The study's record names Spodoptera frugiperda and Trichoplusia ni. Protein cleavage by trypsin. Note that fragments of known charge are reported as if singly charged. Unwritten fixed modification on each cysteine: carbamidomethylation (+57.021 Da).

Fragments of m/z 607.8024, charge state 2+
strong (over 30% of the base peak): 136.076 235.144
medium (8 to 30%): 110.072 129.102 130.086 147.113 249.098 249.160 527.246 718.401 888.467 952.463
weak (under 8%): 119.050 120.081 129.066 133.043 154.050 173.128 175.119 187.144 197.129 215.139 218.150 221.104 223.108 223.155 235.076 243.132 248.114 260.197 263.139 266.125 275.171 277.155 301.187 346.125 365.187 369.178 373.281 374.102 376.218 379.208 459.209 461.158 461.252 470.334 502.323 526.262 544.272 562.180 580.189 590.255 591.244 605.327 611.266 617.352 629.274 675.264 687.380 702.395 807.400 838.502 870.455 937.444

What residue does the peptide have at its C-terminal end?
That is lysine (K).

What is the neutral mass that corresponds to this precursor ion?
1213.590 Da, which is the difference m/z − 1.00728 multiplied by 2.

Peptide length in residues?
Number of residues: 10.

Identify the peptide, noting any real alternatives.
YVSM(ox)TDEIIK
Certainty: very high

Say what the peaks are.
imm(Y) (136.08); a2 (235.14); y8-CH4SO (888.47); y1 (147.11); y1-H2O (129.10); y8 (952.46); y1-NH3 (130.09); y6 (718.40); y2 (260.20); b2 (263.14); internal EI-CO (215.14); internal SM(ox) (235.08); internal TDE (346.13); y3 (373.28); y4 (502.32); internal TDEI (459.21); internal EI (243.13); y5 (617.35)

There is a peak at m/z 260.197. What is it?
The peak at m/z 260.197 is assigned to y2, which represents the last 2 residues (IK), charge 1+.

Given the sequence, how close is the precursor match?
Calculated m/z 607.8023 implies an error of +0.2 ppm.

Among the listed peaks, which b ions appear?
b2.